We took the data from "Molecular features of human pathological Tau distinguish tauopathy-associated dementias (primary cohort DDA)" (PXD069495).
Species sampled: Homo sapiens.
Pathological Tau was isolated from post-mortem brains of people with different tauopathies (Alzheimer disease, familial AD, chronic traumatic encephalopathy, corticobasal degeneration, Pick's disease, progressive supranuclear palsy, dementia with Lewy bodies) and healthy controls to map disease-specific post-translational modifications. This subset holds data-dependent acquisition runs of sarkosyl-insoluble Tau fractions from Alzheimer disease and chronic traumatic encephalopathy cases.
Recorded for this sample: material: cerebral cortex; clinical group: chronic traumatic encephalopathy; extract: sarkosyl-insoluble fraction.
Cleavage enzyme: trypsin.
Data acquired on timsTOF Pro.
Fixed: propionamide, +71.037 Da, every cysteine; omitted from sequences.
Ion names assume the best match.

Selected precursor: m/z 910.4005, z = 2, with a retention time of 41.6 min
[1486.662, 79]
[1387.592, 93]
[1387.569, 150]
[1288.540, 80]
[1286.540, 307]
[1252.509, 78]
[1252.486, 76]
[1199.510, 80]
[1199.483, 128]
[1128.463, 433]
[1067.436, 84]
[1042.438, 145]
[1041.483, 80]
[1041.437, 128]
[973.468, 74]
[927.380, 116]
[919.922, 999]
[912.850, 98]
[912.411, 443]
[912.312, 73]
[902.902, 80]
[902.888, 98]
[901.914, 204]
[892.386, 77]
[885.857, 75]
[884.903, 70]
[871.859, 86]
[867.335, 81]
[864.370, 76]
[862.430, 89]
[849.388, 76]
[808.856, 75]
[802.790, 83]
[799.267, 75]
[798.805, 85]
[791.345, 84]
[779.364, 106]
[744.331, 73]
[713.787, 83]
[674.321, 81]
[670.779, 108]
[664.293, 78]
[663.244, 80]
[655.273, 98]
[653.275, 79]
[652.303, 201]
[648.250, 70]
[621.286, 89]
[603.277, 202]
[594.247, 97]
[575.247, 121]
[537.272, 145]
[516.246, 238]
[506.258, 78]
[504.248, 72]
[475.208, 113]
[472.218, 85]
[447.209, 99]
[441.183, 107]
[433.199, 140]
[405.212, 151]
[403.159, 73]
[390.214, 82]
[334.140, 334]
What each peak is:
ion	m/z
b3	334.140
y3	390.214
b5-H2O	516.246
y4	537.272
b6-H2O	603.277
b6	621.286
y5	652.303
b7-H2O	674.321
b8	779.364
y8	1041.437
y8+i	1042.438
b10	1067.436
y9	1128.463
y10	1199.510
y11	1286.540
y12	1387.592
y13	1486.662
Possible sequences: {"FGEVTSASNCTDFQSR": "near certain, 99%"}
PTMs: only the fixed ones
Elemental formula: C75H114N22O29S
Monoisotopic mass: 1818.7843 Da
Intensity explained: 33%
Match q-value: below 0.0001
Source protein: Serine--tRNA ligase, mitochondrial (SARS2, Q9NP81)
Protein positions: 416-431
Order taken from the database: F1-E3, N9-C10, Q14-R16